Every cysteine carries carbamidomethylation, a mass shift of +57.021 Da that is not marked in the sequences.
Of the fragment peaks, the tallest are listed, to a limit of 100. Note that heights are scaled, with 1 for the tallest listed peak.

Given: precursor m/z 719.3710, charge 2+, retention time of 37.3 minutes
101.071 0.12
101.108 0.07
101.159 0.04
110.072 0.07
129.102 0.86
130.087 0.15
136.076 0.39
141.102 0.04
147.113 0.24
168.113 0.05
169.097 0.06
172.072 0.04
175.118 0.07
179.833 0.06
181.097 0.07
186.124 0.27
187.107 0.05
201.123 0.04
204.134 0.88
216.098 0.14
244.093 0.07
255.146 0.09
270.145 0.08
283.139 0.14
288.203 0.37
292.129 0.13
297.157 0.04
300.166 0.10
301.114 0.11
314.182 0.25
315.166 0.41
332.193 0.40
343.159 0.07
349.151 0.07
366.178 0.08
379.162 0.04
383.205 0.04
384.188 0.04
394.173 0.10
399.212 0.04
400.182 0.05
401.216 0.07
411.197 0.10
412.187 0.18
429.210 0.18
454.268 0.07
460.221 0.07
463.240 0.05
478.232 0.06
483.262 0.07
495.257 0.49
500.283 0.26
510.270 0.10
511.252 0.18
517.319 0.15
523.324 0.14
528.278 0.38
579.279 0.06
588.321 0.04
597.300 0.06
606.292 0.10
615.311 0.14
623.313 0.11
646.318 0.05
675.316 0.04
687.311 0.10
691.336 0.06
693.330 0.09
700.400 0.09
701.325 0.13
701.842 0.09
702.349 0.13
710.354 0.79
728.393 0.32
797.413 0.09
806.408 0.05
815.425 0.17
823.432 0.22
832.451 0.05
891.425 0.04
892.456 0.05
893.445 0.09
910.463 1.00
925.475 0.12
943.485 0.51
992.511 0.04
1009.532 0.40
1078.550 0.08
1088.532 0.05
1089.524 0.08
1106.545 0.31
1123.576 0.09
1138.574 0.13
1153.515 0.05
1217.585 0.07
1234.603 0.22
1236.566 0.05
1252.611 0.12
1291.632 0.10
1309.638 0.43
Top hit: KGNEVSLSQYQGK (0.99)
Modifications: none
Calculated monoisotopic mass: 1436.7260 Da
Intensity explained: 83%
Bonds covered: 12 of 12
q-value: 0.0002
From protein: Glutathione peroxidase (PBR_0431, D8DUF1)
Residues: 13-25
Precursor neutral mass: 1436.727 Da
Residues the ladder does not order: none
Peak labels: 101.071 is immonium Q, 101.108 is a1, 129.102 is y1-H2O, 130.087 is y1-NH3, 136.076 is immonium Y, 147.113 is y1, 168.113 is b2-H2O, 169.097 is b2-NH3, 172.072 is internal-GN, 186.124 is b2, 187.107 is y2-NH3, 201.123 is internal-SL, 204.134 is y2, 216.098 is internal-SQ, 244.093 is internal-NE, 283.139 is b3-NH3, 292.129 is internal-QY, 300.166 is b3, 301.114 is internal-GNE, 314.182 is y3-H2O, 315.166 is y3-NH3, 332.193 is y3, 343.159 is internal-NEV, 349.151 is internal-YQG, 379.162 is internal-SQY, 399.212 is b8-H2O++, 400.182 is internal-GNEV, 401.216 is a4, 411.197 is b4-H2O, 412.187 is b4-NH3, 429.210 is b4, 463.240 is b9-H2O++, 478.232 is y4-NH3, 495.257 is y4, 500.283 is a5, 510.270 is b5-H2O, 511.252 is b5-NH3, 528.278 is b5, 597.300 is b6-H2O, 606.292 is y5-NH3, 615.311 is b6, 623.313 is y5, 646.318 is b12++, 700.400 is a7, 710.354 is y6, 728.393 is b7, 797.413 is b8-H2O, 806.408 is y7-NH3, 815.425 is b8, 823.432 is y7, 892.456 is y8-H2O, 893.445 is y8-NH3, 910.463 is y8, 925.475 is b9-H2O, 943.485 is b9, 992.511 is y9-NH3, 1009.532 is y9, 1078.550 is a10, 1088.532 is b10-H2O, 1089.524 is b10-NH3, 1106.545 is b10, 1138.574 is y10, 1217.585 is b11-NH3, 1234.603 is b11, 1252.611 is y11, 1291.632 is b12, 1309.638 is y12

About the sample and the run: The biological source of the sample is Segatella baroniae B14. Experimental condition: strain: B14; material: cells; medium: M2-B. Enzyme used for proteolysis: trypsin. Note that the data were acquired on Q Exactive HF with HCD fragmentation.